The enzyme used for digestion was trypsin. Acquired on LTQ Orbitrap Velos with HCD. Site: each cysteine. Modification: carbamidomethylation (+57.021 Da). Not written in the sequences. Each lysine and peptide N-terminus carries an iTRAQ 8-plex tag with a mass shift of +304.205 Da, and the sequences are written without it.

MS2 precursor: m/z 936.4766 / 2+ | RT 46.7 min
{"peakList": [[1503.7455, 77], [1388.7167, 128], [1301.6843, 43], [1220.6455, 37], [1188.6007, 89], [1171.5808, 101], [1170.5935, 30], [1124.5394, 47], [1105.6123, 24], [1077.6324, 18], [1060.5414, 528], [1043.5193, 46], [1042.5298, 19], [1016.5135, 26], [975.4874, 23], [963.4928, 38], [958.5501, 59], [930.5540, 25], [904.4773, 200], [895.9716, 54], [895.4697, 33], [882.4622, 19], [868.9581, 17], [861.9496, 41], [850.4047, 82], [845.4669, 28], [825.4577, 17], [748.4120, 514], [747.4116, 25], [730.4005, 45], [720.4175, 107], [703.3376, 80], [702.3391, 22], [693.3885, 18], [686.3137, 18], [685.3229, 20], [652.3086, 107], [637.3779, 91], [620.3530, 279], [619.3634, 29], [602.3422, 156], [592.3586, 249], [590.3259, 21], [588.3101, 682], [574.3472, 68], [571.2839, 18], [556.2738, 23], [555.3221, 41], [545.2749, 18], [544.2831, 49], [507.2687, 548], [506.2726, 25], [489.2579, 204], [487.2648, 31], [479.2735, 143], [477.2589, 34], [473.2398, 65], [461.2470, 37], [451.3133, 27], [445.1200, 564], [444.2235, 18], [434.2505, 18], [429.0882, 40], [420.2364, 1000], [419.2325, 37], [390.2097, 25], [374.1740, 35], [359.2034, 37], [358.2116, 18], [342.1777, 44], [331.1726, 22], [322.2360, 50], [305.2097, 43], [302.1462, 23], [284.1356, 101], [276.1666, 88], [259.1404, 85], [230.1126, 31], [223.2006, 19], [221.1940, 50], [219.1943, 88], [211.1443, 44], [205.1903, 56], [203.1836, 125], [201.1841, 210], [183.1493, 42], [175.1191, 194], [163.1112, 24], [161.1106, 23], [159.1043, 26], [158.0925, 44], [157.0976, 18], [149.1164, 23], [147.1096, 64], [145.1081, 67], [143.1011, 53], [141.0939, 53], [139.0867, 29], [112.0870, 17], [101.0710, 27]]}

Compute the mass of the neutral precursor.
1870.939 Da. Working: subtract the proton mass 1.00728 from the m/z, then multiply by 2.

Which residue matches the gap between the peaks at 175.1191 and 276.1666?
The gap amounts to 101.0475; the matching residue is threonine (T) at residue mass 101.0477.

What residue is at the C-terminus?
R (arginine).

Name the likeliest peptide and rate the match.
1. DSIQPLFDTQM(ox)TR - confident, 99%

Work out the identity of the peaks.
y1 (175.12), y2 (276.17), y5 (652.31), y9 (1124.54), b1 (420.24), b2 (507.27), b3 (620.35), b4 (748.41), b5 (845.47), b6 (958.55), b7 (1105.61), b8 (1220.65), y1-NH3 (158.09), y2-NH3 (259.14), y3-CH4SO (359.20), y4-CH4SO (487.26), y5-CH4SO (588.31), y6-CH4SO (703.34), y7-CH4SO (850.40), y8-CH4SO (963.49), y9-CH4SO (1060.54), y10-CH4SO (1188.60), y11-CH4SO (1301.68), y12-CH4SO (1388.72), b2-H2O (489.26), b3-H2O (602.34), b4-H2O (730.40), a2 (479.27), a3 (592.36), a4 (720.42), a6 (930.55), a7 (1077.63), precursor-CH4SO(2+) (904.48), internal-PL-CO (183.15), internal-PL (211.14), internal-TQ (230.11), internal-PLF (358.21), internal-PLFD (473.24), internal-PLFDTQ (702.34), immonium Q (101.07), immonium R-NH3 (112.09), cleaved tag (305.21)

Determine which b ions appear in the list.
b1, b2, b3, b4, b5, b6, b7 and b8.

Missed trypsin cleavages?
Missed cleavages: none.

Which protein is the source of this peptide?
Cullin-9 (Cul9, A0A0G2K652, Rattus norvegicus), residues 809 to 821 (not unique: other genes encoding it, 1).